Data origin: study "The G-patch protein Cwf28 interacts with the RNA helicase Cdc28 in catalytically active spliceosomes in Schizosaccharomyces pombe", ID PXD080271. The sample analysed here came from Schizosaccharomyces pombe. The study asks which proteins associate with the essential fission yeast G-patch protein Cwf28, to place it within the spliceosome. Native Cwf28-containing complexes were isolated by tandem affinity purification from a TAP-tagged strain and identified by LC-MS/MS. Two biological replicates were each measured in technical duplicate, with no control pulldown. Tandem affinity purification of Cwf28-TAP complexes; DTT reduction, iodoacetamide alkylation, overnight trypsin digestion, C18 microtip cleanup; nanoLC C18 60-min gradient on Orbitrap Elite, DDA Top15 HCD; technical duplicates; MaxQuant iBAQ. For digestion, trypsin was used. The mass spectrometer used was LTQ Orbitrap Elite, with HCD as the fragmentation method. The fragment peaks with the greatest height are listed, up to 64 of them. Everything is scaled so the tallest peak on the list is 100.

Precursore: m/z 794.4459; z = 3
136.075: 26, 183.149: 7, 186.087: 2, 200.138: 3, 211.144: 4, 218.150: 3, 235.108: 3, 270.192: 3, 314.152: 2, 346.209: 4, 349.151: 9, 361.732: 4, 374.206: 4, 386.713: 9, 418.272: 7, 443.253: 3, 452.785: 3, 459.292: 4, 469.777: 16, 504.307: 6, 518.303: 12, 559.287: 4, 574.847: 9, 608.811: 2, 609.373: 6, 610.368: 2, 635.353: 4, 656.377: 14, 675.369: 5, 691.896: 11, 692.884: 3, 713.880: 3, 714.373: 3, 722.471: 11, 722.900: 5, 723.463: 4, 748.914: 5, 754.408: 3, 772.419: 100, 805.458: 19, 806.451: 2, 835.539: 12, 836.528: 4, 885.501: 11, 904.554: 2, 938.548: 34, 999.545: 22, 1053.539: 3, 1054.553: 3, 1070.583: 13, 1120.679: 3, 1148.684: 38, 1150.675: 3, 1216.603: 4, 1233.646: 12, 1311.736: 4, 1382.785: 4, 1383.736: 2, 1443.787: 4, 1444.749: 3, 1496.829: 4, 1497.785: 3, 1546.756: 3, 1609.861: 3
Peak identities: {"218.150": "y2 +AK", "346.209": "y3 +Q", "459.292": "y4 +L", "675.369": "y6 +SE", "772.419": "y7 +P", "386.713": "y7^2", "885.501": "y8 +L", "443.253": "y8^2", "999.545": "y9 +N", "1070.583": "y10 +A", "1233.646": "y11 +Y", "1443.787": "y13 +PI", "270.192": "b2 +RI", "609.373": "b5 +PEI", "361.732": "b6^2 +I", "835.539": "b7 +L", "418.272": "b7^2", "938.548": "b8 +C", "469.777": "b8^2", "518.303": "b9^2 +P", "1148.684": "b10 +I", "574.847": "b10^2", "1311.736": "b11 +Y", "656.377": "b11^2", "1382.785": "b12 +A", "691.896": "b12^2", "1496.829": "b13 +N", "748.914": "b13^2", "805.458": "b14^2 +L", "200.138": "y2-H2O", "754.408": "y7-H2O", "608.811": "y11-NH3^2", "713.880": "y13-NH3^2", "183.149": "int IP-CO", "186.087": "int AN", "211.144": "int IP", "235.108": "int YA", "314.152": "int LCP", "349.151": "int YAN", "374.206": "int PIY", "559.287": "int PIYAN", "136.075": "immonium Y"}
Putative peptide: RIPEIILCPIYANLPSELQAK, probability 0.99
Mods: none
Formula: C109H181N27O30S
Theoretical neutral mass: 2380.3188 Da
Error: -1.2 ppm
Bond coverage: 15 of 20
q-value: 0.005
Protein match: Pre-mRNA-splicing factor ATP-dependent RNA helicase-like protein cdc28 (cdc28, Q10752)
Stretches of unproven order: R1-I2, P3-I5, S16-E17, A20-K21